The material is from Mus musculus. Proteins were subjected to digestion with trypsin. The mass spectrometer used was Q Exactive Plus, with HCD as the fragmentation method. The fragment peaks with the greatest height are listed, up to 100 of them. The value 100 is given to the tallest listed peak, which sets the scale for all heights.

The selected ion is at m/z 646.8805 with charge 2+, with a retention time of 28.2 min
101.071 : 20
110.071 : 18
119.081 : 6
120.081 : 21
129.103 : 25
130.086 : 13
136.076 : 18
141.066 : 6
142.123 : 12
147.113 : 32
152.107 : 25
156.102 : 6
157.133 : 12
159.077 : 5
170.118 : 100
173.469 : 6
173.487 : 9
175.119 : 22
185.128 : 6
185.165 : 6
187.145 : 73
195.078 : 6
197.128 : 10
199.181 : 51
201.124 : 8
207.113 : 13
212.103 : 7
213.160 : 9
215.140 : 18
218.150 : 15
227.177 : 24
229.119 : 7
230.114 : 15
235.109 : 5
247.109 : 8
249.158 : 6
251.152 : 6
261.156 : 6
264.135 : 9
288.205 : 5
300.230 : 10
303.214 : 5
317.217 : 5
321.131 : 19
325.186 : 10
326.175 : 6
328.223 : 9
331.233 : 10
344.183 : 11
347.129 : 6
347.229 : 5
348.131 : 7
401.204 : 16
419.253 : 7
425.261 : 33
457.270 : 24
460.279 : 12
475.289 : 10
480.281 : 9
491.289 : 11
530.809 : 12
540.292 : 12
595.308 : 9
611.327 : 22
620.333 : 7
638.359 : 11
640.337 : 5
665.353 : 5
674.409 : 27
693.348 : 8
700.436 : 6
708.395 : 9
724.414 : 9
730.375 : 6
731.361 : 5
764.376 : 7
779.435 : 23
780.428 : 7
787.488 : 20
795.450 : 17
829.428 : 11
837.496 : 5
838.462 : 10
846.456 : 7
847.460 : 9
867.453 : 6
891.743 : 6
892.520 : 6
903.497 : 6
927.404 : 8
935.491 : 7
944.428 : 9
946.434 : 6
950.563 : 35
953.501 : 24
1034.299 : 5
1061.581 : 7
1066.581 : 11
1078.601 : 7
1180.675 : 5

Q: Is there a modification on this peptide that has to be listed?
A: Yes, the peptide bears hydroxyisobutyrylation on K6.

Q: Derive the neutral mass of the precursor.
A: With 1.00728 as the proton mass, (m/z − 1.00728) × 2 = 1291.746 Da.

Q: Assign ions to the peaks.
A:
y1 +K: 147.113
y2 +A: 218.150
y3 +I: 331.233
y4 +E: 460.279
y5 +K(hib): 674.409
y6 +L: 787.488
y7 +Y: 950.563
y8 +Q: 1078.601
b2 +LT: 215.140
y1-H2O: 129.103
y1-NH3: 130.086
y2-NH3: 201.124
y8-NH3: 1061.581
y8-H2O²⁺: 530.809
b2-H2O: 197.128
b3-H2O: 325.186
b3-NH3: 326.175
a2: 187.145
prec-NH3²⁺: 638.359
int(LK(hib)E): 457.270
int(YLK(hib)): 491.289
int(YLK(hib)E): 620.333
immonium Q: 101.071
immonium Y: 136.076

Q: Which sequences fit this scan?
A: LTQYLK(hib)EIAK
Conf.: very likely, 90%

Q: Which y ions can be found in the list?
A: y1, y2, y3, y4, y5, y6, y7 and y8.

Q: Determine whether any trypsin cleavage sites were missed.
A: There are none.